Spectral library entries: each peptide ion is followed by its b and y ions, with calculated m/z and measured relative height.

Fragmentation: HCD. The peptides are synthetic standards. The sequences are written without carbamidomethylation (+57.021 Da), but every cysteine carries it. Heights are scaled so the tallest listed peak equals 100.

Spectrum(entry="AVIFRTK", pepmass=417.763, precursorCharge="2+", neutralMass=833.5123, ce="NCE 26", peak_list=[(147.113, 1, "y1"), (171.113, 32, "b2"), (248.160, 1, "y2"), (276.169, 1, "y4^2"), (284.197, 4, "b3"), (332.711, 46, "y5^2"), (382.245, 13, "y6^2"), (404.262, 6, "y3"), (431.265, 1, "b4"), (551.330, 47, "y4"), (587.366, 1, "b5"), (664.414, 100, "y5"), (688.414, 1, "b6"), (763.482, 3, "y6")])

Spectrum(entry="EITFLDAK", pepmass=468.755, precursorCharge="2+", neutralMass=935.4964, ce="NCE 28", peak_list=[(147.113, 9, "y1"), (218.150, 47, "y2"), (243.134, 13, "b2"), (297.168, 5, "y5^2"), (333.177, 43, "y3"), (344.182, 2, "b3"), (347.692, 26, "y6^2"), (404.234, 1, "y7^2"), (446.261, 81, "y4"), (491.250, 1, "b4"), (593.329, 58, "y5"), (694.377, 100, "y6"), (807.461, 2, "y7")])

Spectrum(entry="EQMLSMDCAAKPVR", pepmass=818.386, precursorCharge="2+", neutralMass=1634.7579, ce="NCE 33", peak_list=[(175.119, 29, "y1"), (258.108, 100, "b2"), (371.240, 62, "y3"), (389.149, 26, "b3"), (499.335, 16, "y4"), (570.372, 7, "y5"), (641.409, 8, "y6"), (801.440, 22, "y7"), (916.467, 18, "y8"), (1047.507, 13, "y9"), (1134.539, 31, "y10"), (1247.624, 9, "y11")])

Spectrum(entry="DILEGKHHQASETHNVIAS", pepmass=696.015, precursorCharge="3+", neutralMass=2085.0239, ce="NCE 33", peak_list=[(106.050, 21, "y1"), (177.087, 20, "y2"), (229.118, 100, "b2"), (290.171, 9, "y3"), (342.202, 26, "b3"), (465.743, 6, "b8^2"), (471.245, 7, "b4"), (528.266, 18, "b5"), (529.773, 20, "b9^2"), (565.291, 14, "b10^2"), (673.328, 13, "b12^2"), (715.842, 8, "y13^2"), (723.852, 28, "b13^2"), (792.382, 53, "b14^2"), (808.400, 11, "y15^2"), (849.403, 58, "b15^2"), (872.922, 14, "y16^2"), (898.937, 33, "b16^2"), (929.464, 14, "y17^2"), (955.479, 10, "b17^2"), (1028.501, 7, "y10")])

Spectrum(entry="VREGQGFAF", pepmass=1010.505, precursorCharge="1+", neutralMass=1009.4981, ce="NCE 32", peak_list=[(237.123, 32, "y2"), (256.177, 74, "b2"), (385.219, 49, "b3"), (442.241, 100, "b4"), (570.299, 27, "b5"), (627.321, 58, "b6"), (755.336, 31, "y7"), (774.389, 44, "b7"), (845.426, 84, "b8")])

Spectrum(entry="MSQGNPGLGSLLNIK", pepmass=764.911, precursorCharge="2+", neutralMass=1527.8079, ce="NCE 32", peak_list=[(147.113, 9, "y1"), (219.080, 4, "b2"), (260.197, 6, "y2"), (347.138, 4, "b3"), (374.240, 12, "y3"), (404.160, 8, "b4"), (487.324, 9, "y4"), (506.314, 14, "y10^2"), (518.203, 11, "b5"), (563.335, 1, "y11^2"), (600.408, 5, "y5"), (615.255, 1, "b6"), (655.875, 1, "y13^2"), (672.277, 1, "b7"), (687.440, 5, "y6"), (699.391, 1, "y14^2"), (744.461, 31, "y7"), (785.361, 3, "b8"), (842.383, 1, "b9"), (857.545, 8, "y8"), (914.567, 12, "y9"), (1011.620, 100, "y10"), (1042.499, 1, "b11"), (1125.663, 6, "y11"), (1155.583, 1, "b12"), (1182.684, 16, "y12"), (1310.743, 1, "y13"), (1397.775, 1, "y14")])